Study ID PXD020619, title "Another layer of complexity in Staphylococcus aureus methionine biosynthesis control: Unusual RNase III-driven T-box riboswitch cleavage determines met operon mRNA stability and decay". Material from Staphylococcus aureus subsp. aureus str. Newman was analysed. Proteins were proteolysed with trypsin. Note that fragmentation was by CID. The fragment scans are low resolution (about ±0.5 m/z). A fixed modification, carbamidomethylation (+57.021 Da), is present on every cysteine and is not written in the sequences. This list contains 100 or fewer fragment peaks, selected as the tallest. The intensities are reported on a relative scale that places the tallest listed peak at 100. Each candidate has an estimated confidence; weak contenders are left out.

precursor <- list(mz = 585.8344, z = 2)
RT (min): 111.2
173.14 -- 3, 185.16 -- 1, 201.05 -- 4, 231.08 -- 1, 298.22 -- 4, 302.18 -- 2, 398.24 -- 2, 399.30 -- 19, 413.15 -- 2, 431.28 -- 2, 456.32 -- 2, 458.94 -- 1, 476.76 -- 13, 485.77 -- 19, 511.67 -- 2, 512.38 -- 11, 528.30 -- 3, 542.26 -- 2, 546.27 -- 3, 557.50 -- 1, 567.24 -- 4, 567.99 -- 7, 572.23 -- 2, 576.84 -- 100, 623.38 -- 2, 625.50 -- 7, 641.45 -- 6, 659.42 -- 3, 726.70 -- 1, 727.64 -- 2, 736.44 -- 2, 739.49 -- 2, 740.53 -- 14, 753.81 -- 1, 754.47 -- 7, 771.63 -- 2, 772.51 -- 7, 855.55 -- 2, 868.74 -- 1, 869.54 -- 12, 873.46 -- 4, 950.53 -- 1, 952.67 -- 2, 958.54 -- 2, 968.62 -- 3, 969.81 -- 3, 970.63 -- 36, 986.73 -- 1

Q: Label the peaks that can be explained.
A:
185.16 y1
298.22 y2
399.30 y3
512.38 y4
625.50 y5
740.53 y6
869.54 y7
970.63 y8
485.77 y8^2
201.05 b2
302.18 b3
546.27 b5
659.42 b6
772.51 b7
873.46 b8
476.76 y8-H2O^2
413.15 b4-H2O
528.30 b5-H2O
641.45 b6-H2O
754.47 b7-H2O
968.62 b9-H2O
173.14 a2
576.84 parent-H2O^2

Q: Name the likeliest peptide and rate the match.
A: SLTEDLLTLR(+10.01)
How sure: 0.99